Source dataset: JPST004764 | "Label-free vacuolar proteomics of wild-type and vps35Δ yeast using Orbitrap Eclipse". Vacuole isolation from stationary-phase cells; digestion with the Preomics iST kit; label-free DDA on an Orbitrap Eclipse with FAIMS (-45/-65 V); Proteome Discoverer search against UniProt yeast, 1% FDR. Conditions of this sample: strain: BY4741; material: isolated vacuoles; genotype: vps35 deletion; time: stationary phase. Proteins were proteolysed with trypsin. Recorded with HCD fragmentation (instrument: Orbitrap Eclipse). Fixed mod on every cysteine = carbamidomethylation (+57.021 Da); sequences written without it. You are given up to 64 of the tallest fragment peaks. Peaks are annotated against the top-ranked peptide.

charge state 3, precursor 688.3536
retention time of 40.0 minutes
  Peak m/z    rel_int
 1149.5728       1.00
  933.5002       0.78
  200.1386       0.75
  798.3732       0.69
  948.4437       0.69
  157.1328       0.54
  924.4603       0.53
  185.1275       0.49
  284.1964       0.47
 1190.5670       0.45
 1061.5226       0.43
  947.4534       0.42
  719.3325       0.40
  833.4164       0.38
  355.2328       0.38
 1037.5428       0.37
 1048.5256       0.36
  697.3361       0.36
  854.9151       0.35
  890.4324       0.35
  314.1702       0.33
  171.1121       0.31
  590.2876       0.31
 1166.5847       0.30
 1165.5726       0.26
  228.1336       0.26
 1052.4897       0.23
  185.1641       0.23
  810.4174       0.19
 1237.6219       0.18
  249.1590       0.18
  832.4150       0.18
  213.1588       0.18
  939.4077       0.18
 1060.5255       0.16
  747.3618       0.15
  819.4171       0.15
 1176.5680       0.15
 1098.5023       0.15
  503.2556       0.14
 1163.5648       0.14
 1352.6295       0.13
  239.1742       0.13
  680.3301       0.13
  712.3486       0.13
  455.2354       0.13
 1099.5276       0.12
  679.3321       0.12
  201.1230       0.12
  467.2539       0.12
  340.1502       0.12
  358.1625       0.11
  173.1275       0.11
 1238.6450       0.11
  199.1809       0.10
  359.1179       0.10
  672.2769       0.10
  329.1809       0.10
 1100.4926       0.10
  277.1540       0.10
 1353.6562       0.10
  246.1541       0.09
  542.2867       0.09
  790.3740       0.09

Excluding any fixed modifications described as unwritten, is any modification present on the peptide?
No modifications to list.

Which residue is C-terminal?
That is lysine (K).

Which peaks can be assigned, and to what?
b2 (171.1121); b3 (284.1964); int AEL (314.1702); b4 (355.2328); int GDAD (359.1179); y4 (455.2354); y6 (697.3361); y13²⁺ (712.3486); y15²⁺ (798.3732); y7 (810.4174); y16²⁺ (854.9151); y17²⁺ (890.4324); y8 (924.4603); y9 (1037.5428); y10-NH3 (1149.5728); y10 (1166.5847); y11 (1237.6219)

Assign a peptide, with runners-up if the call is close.
1. AVIALGDADAELNINQGHNK, probability 99%

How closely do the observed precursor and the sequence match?
The expected m/z is 688.3554, making the error -2.6 ppm.

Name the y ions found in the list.
y4, y6, y7, y8, y9, y10, y11, y13, y15, y16 and y17.

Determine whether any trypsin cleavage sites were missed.
No missed cleavages.